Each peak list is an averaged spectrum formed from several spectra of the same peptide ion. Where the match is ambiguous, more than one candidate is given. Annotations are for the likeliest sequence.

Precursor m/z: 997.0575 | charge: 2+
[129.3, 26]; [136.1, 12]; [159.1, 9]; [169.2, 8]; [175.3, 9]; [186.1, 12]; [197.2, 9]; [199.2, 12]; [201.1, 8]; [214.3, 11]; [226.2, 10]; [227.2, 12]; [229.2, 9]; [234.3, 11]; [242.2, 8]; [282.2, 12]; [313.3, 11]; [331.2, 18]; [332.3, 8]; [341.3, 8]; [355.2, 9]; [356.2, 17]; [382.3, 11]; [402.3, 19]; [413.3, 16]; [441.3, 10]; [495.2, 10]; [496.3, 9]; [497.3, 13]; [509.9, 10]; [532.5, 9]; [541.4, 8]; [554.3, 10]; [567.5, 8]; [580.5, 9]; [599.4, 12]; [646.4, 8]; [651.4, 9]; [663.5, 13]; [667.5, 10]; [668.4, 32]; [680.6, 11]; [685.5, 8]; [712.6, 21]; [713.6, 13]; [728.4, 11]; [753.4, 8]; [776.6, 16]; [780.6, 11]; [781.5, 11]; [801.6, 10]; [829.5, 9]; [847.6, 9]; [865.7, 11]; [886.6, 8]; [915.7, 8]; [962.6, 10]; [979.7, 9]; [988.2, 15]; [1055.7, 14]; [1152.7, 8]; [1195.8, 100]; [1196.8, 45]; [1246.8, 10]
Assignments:
214.3	a2
234.3	y2
242.2	b2
313.3	b3
331.2	y3
402.3	y4
497.3	b5-17
599.4	y6-17
667.5	b7-18
668.4	b7-17
685.5	b7
781.5	b8-17
801.6	y8
988.2	parent-18^2
1195.8	y12
1196.8	y12 iso1
Proposed peptide: QIANSNGIPALINATIAPSK, 90%
Chemical formula: C87H149N25O28
Theoretical neutral mass: 1992.1004 Da
Residues the ladder does not order: Q1-I2, N4-G7, P9-I12, N13-I16, S19-K20

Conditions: Source species: Zea mays. Fragmentation | HCD. MS2 resolution: low (0.5 m/z tolerance).